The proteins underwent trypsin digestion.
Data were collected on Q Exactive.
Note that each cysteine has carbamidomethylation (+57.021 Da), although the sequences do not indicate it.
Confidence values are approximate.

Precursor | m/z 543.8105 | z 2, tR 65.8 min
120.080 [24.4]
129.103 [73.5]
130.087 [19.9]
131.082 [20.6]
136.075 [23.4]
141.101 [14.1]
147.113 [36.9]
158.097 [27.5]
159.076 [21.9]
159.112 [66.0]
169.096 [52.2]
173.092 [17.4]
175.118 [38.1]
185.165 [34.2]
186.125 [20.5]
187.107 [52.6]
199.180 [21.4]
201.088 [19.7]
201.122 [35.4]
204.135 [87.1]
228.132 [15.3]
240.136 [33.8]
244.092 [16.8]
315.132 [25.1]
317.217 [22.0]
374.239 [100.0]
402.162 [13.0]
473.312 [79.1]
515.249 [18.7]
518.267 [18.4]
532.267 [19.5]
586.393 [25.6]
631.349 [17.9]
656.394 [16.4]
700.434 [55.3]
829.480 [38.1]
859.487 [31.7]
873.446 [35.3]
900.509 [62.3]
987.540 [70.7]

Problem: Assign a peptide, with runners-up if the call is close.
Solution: VSAENIVGIGK
Assignment confidence: secure
Close rivals: none

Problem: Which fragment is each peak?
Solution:
- 374.239: y4
- 204.135: y2
- 473.312: y5
- 129.103: y1-H2O
- 987.540: y10
- 159.112: a2
- 900.509: y9
- 700.434: y7
- 187.107: b2
- 169.096: b2-H2O
- 829.480: y8
- 147.113: y1
- 240.136: b3-H2O
- 586.393: y6
- 315.132: int. AEN
- 317.217: y3
- 159.076: int. SA
- 131.082: int. SA-CO
- 186.125: y2-H2O
- 130.087: y1-NH3
- 201.088: int. AE
- 173.092: int. AE-CO
- 244.092: int. EN
- 228.132: int. NI
- 402.162: int. SAEN

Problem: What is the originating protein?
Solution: Titin (Ttn, A0A8I5ZUN3), residues 22740 to 22750.